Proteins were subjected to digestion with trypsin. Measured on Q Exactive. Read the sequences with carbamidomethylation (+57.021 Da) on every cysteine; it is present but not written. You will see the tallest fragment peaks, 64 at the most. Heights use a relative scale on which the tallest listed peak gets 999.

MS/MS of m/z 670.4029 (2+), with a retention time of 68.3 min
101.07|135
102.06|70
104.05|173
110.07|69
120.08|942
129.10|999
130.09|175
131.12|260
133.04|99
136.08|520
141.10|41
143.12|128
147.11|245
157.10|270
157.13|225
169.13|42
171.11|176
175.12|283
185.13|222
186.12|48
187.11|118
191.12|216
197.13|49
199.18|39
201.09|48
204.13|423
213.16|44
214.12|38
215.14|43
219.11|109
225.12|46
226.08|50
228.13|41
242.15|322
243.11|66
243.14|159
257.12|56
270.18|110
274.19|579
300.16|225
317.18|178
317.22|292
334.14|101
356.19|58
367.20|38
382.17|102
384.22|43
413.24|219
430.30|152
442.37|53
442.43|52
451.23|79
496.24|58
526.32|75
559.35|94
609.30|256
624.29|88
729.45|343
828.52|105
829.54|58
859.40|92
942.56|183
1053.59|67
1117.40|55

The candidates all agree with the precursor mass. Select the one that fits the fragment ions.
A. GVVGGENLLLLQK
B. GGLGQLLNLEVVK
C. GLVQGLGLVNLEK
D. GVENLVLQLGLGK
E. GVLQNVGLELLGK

E
The b and y ions that match come to 2 for A, 2 for B, 4 for C, 4 for D and 10 for E.

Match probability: 99%
Peaks accounted for:
147.11: y1+
204.13: y2+
317.22: y3+
430.30: y4+
559.35: y5+
729.45: y7+
828.52: y8+
942.56: y9+
157.10: b2+
270.18: b3+
130.09: y1-NH3+
186.12: y2-H2O+
187.11: y2-NH3+
1053.59: y10-NH3+
129.10: a2+
300.16: int(GLE)
356.19: int(LQN)
384.22: int(NVGL)
413.24: int(GLEL)
101.07: Imm-Q
102.06: Imm-E